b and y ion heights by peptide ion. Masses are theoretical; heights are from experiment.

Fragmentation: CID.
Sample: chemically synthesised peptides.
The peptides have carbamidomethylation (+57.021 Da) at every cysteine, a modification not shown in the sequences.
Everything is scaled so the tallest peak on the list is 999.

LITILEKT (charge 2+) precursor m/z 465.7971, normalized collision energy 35
    227.175 363 [b2]
    248.160 54 [y2]
    328.223 73 [b3]
    352.713 36 [y6^2+]
    377.203 91 [y3]
    406.268 254 [b7^2+]
    409.255 36 [y7^2+]
    441.307 36 [b4]
    490.287 127 [y4]
    554.391 73 [b5]
    603.371 91 [y5]
    683.434 145 [b6]
    704.419 999 [y6]
    811.529 345 [b7]
    817.503 36 [y7]

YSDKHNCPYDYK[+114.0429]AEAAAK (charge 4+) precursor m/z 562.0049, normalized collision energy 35
    180.616 20 [y4^2+]
    211.099 20 [b5^3+]
    218.150 110 [y2]
    245.137 50 [y5^2+]
    247.616 20 [b4^2+]
    249.114 40 [b6^3+]
    251.103 170 [b2]
    268.152 30 [y7^3+]
    280.656 30 [y6^2+]
    289.187 120 [y3]
    302.457 20 [b7^3+]
    316.145 50 [b5^2+]
    322.507 30 [y8^3+]
    334.808 30 [b8^3+]
    360.224 340 [y4]
    360.849 100 [y9^3+]
    366.130 110 [b3]
    373.167 100 [b6^2+]
    389.163 70 [b9^3+]
    401.725 260 [y7^2+]
    415.203 140 [y10^3+]
    427.505 80 [b10^3+]
    453.182 320 [b7^2+]
    481.859 130 [b11^3+]
    483.256 759 [y8^2+]
    489.267 490 [y5]
    494.225 180 [b4]
    500.898 390 [y12^3+]
    501.709 130 [b8^2+]
    538.912 210 [y13^3+]
    540.770 619 [y9^2+]
    583.240 180 [b9^2+]
    584.598 110 [y14^3+]
    586.251 180 [b13^3+]
    622.301 110 [y10^2+]
    627.297 160 [y15^3+]
    629.265 150 [b14^3+]
    631.283 130 [b5]
    640.754 999 [b10^2+]
    652.944 130 [b15^3+]
    665.639 360 [y16^3+]
    670.828 519 [y11^2+]
    676.623 150 [b16^3+]
    694.650 380 [y17^3+]
    700.302 300 [b17^3+]
    722.285 490 [b11^2+]
    745.326 80 [b6]
    750.843 849 [y12^2+]
    802.442 40 [y7]
    807.865 70 [y13^2+]
    843.354 130 [b12^2+]
    876.394 40 [y14^2+]
    878.873 80 [b13^2+]
    905.357 80 [b7]
    940.441 30 [y15^2+]
    943.394 30 [b14^2+]
    965.505 20 [y8]
    978.913 60 [b15^2+]
    997.955 20 [y16^2+]

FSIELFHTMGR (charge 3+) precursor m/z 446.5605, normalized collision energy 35
    235.108 291 [b2]
    301.147 42 [y5^2+]
    363.181 28 [y3]
    374.682 111 [y6^2+]
    431.224 194 [y7^2+]
    437.727 28 [b7^2+]
    464.229 42 [y4]
    477.234 28 [b4]
    488.250 14 [b8^2+]
    495.745 583 [y8^2+]
    552.287 943 [y9^2+]
    590.318 14 [b5]
    595.803 999 [y10^2+]
    601.287 166 [y5]
    748.356 14 [y6]

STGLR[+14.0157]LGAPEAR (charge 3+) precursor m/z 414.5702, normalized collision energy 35
    189.087 90 [b2]
    236.629 180 [y4^2+]
    246.108 90 [b3]
    272.148 10 [y5^2+]
    350.211 10 [b7^2+]
    357.201 20 [y7^2+]
    375.199 20 [y3]
    385.730 140 [b8^2+]
    442.259 20 [y8^2+]
    472.251 170 [y4]
    498.777 40 [b10^2+]
    527.312 999 [y10^2+]
    529.309 10 [b5]
    543.289 10 [y5]
    577.836 30 [y11^2+]
    600.310 20 [y6]
    770.452 40 [b8]

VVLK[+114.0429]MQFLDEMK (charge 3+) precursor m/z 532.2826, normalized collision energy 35
    199.144 70 [b2]
    278.153 10 [y2]
    312.228 10 [b3]
    391.691 10 [y6^2+]
    407.196 30 [y3]
    480.770 10 [b7^2+]
    521.241 30 [y8^2+]
    522.223 40 [y4]
    554.366 10 [b4]
    635.307 40 [y5]
    642.310 60 [y9^2+]
    659.347 10 [b10^2+]
    698.852 999 [y10^2+]
    748.386 30 [y11^2+]
    782.375 40 [y6]

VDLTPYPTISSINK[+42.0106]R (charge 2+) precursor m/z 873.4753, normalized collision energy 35
    328.187 10 [b3]
    345.224 20 [y2]
    429.234 180 [b4]
    430.253 10 [y7^2+]
    459.267 90 [y3]
    526.287 20 [b5]
    529.304 120 [y9^2+]
    572.352 50 [y4]
    610.835 30 [y10^2+]
    659.383 999 [y5]
    689.350 160 [b6]
    709.886 300 [y12^2+]
    746.416 340 [y6]
    766.428 100 [y13^2+]
    786.403 30 [b7]
    823.941 20 [y14^2+]
    859.500 80 [y7]
    887.451 20 [b8]
    960.547 30 [y8]
    1000.535 140 [b9]
    1057.600 669 [y9]
    1087.567 40 [b10]
    1220.663 60 [y10]
    1287.683 30 [b12]
    1317.716 949 [y11]
    1401.726 20 [b13]
    1418.764 20 [y12]
    1571.832 20 [b14]